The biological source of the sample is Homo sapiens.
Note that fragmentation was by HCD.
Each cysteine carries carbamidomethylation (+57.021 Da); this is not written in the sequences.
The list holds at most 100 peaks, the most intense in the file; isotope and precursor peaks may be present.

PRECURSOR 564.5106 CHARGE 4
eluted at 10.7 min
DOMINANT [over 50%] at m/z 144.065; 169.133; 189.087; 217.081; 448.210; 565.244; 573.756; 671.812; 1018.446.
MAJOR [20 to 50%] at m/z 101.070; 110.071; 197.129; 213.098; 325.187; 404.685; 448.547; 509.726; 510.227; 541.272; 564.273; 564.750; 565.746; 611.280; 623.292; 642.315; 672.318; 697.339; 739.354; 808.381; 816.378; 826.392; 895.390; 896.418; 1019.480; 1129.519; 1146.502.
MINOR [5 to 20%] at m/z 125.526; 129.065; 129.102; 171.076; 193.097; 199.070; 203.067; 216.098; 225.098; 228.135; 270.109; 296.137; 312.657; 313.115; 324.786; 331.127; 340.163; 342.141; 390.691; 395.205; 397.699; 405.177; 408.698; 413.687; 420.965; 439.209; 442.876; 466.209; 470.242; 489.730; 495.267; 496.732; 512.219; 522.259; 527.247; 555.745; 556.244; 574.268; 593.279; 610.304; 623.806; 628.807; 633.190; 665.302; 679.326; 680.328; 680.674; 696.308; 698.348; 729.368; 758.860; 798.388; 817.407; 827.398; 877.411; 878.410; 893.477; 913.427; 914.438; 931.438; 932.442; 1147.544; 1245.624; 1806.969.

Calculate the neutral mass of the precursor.
That works out to 2254.013 Da: (m/z − 1.00728) × 4.

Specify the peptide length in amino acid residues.
The peptide has 22 residues.

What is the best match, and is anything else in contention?
DTASHVQSSPVQSDSSTAKEHG (confidence 99%)

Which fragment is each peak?
mz,ion
213.10,y(2)
342.14,y(3)
470.24,y(4)
541.27,y(5)
642.32,y(6)
816.38,y(8)
408.70,y(8)(2+)
466.21,y(9)(2+)
1018.45,y(10)
509.73,y(10)(2+)
1146.50,y(11)
573.76,y(11)(2+)
623.29,y(12)(2+)
671.81,y(13)(2+)
448.21,y(13)(3+)
758.86,y(15)(2+)
680.33,y(20)(3+)
217.08,b(2)
512.22,b(5)
611.28,b(6)
413.69,b(8)(2+)
312.66,y(6)-H2O(2+)
798.39,y(8)-H2O
199.07,b(2)-H2O
270.11,b(3)-H2O
593.28,b(6)-H2O
404.69,b(8)-H2O(2+)
405.18,b(8)-NH3(2+)
895.39,b(9)-H2O
496.73,b(10)-H2O(2+)
189.09,a(2)
169.13,PV-CO internal
197.13,PV internal
203.07,SD internal
216.10,QS internal
225.10,SH internal
228.14,VQ internal
296.14,ASH internal
313.12,QSD-H2O internal
325.19,PVQ internal
331.13,QSD internal
395.21,KEH internal
527.25,PVQSD internal
101.07,Q immonium
110.07,H immonium
448.55,y(13)(3+)+i
510.23,y(10)(2+)+i
672.32,y(13)(2+)+i

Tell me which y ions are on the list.
y2, y3, y4, y5, y6, y8, y9, y10, y11, y12, y13, y15 and y20.

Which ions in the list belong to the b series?
b2, b5, b6 and b8.

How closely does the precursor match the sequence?
Error in ppm: +1.5 (calculated m/z 564.5097).

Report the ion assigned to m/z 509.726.
The m/z 509.726 peak is y(10)(2+), meaning the last 10 residues (SDSSTAKEHG), charge 2+.